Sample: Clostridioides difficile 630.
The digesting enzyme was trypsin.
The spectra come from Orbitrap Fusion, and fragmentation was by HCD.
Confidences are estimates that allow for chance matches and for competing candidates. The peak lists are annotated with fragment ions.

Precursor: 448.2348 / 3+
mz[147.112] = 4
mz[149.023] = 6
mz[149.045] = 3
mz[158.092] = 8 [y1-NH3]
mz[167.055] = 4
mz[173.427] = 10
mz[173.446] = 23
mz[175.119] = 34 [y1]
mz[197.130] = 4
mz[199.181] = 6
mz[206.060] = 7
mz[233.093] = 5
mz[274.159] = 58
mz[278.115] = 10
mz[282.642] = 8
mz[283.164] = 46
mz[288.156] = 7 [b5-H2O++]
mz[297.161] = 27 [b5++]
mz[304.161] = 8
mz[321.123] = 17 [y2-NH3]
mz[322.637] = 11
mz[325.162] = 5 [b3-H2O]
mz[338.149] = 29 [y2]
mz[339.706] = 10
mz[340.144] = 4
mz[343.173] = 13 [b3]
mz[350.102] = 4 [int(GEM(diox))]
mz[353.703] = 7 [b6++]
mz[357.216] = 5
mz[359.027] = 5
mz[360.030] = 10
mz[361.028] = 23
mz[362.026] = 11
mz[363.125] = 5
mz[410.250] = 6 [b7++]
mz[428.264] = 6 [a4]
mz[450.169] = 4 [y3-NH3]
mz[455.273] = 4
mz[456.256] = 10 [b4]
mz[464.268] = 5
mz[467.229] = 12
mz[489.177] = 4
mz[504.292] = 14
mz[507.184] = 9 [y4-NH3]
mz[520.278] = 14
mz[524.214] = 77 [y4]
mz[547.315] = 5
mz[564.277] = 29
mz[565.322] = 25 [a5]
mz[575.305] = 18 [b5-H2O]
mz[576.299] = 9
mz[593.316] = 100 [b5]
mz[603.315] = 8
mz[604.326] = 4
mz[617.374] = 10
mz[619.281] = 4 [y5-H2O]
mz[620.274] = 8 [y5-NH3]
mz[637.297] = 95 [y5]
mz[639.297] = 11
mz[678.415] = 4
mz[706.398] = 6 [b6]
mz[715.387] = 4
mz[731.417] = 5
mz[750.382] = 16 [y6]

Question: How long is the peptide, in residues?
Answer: Length: 11 residues.

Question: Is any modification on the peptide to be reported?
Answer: Yep: dioxidation on M10.

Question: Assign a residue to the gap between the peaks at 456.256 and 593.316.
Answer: The difference is 137.060, which corresponds to histidine (H), residue mass 137.059.

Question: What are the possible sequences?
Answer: EGRIHILGEM(diox)R
Reliability: highly likely